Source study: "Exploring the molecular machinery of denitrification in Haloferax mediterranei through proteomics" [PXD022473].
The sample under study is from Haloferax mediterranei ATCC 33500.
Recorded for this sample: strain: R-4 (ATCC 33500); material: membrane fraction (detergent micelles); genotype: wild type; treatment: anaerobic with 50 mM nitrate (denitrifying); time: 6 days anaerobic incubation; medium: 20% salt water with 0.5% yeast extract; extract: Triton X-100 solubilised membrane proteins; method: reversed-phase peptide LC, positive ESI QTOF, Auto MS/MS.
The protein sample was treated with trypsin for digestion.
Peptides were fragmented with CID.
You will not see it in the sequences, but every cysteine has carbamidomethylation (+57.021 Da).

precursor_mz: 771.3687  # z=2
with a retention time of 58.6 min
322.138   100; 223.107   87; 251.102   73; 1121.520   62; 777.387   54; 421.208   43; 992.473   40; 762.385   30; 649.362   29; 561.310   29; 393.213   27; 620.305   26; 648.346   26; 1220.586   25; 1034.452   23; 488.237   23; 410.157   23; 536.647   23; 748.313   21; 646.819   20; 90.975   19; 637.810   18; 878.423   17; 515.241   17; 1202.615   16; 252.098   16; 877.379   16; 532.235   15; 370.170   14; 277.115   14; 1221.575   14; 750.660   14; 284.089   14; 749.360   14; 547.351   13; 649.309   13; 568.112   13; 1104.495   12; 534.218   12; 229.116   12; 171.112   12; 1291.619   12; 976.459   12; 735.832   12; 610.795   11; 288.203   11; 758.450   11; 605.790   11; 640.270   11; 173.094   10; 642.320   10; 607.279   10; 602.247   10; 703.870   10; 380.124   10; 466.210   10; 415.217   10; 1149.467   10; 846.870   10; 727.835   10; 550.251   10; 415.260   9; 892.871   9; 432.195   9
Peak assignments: 288.203 is y2+ +LR, 561.310 is y4+ +WS, 648.346 is y5+ +S, 777.387 is y6+ +E, 878.423 is y7+ +T, 992.473 is y8+ +N, 1121.520 is y9+ +E, 1220.586 is y10+ +V, 610.795 is y10++, 1291.619 is y11+ +A, 727.835 is y12++ +Y, 251.102 is b2+ +SY, 322.138 is b3+ +A, 421.208 is b4+ +V, 550.251 is b5+ +E, 488.237 is y8-NH3++, 1104.495 is y9-NH3+, 637.810 is y11-NH3++, 532.235 is b5-H2O+, 748.313 is b7-NH3+, 1149.467 is b10-H2O+, 223.107 is a2+, 393.213 is a4+, 171.112 is internal AV, 229.116 is internal VE
Possible peptides:
#1 SYAVENTESWSLR | almost certain
Mods: none; Chemical formula: C67H100N18O24; Theoretical neutral mass: 1540.7158 Da; Precursor mass error: +4.6 ppm; Share of listed intensity explained: 57%; Backbone bonds with an ion: 10 of 12; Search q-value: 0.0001; Neutral mass: 1540.723 Da